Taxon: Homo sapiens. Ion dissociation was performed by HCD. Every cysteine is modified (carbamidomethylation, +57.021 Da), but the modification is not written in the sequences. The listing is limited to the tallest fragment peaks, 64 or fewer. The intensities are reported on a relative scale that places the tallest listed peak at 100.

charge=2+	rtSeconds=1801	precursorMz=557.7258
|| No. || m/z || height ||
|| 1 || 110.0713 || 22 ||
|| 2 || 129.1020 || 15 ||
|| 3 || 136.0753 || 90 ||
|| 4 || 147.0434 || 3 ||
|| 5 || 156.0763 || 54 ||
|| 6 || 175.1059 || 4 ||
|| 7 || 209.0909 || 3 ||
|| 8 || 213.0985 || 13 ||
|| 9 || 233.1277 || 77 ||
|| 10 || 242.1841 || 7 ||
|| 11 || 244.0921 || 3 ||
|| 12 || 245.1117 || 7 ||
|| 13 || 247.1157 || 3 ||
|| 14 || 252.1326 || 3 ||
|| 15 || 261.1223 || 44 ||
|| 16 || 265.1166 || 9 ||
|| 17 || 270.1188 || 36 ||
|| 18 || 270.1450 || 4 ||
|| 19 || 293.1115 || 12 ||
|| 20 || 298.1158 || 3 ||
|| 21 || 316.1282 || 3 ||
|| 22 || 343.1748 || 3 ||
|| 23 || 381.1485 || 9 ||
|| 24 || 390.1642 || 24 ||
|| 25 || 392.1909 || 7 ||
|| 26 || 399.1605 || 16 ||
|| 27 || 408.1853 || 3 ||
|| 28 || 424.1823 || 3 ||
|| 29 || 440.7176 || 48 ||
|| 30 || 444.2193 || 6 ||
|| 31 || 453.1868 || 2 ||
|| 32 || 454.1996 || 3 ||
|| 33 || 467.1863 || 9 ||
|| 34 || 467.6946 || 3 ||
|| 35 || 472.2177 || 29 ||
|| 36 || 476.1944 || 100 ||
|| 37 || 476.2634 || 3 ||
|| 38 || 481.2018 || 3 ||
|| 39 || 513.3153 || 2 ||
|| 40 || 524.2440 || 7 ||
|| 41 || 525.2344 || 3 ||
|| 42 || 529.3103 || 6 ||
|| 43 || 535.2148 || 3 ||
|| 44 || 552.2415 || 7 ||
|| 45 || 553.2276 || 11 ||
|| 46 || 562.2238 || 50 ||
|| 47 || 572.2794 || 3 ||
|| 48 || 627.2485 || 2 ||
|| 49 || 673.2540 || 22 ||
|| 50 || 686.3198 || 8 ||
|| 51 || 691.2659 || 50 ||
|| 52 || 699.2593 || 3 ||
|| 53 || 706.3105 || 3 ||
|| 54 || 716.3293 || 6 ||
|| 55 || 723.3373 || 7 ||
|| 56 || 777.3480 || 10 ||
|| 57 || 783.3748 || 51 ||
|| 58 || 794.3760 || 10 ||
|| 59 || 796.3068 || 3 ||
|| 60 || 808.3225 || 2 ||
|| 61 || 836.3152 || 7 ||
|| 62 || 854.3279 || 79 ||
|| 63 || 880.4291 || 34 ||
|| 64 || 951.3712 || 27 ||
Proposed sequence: YPYEYEGGH
Assignment confidence: high
Monoisotopic mass: 1113.4403 Da
Bond coverage: 8 of 8
Precursor neutral mass: 1113.437 Da
Order not fixed by the main ion series: none
Annotated peaks: imm. H at 110.0713 | imm. Y at 136.0753 | y1 at 156.0763 | y2 at 213.0985 | a2 at 233.1277 | EGG internal at 244.0921 | b2 at 261.1223 | YE-CO internal at 265.1166 | y3 at 270.1188 | YE internal at 293.1115 | y4-H2O at 381.1485 | PYE internal at 390.1642 | y4 at 399.1605 | b3 at 424.1823 | y8-H2O(2+) at 467.1863 | y8(2+) at 476.1944 | a4 at 525.2344 | b4-H2O at 535.2148 | b4 at 553.2276 | y5 at 562.2238 | y6-H2O at 673.2540 | y6 at 691.2659 | y7-H2O at 836.3152 | y7 at 854.3279
Likely co-fragmented peptide: NKPPDGNAPPNSFYR [z=3] - y4 at 572.2794 | y5 at 686.3198 | b7 at 723.3373 | y6 at 783.3748 | b8 at 794.3760 | y7 at 880.4291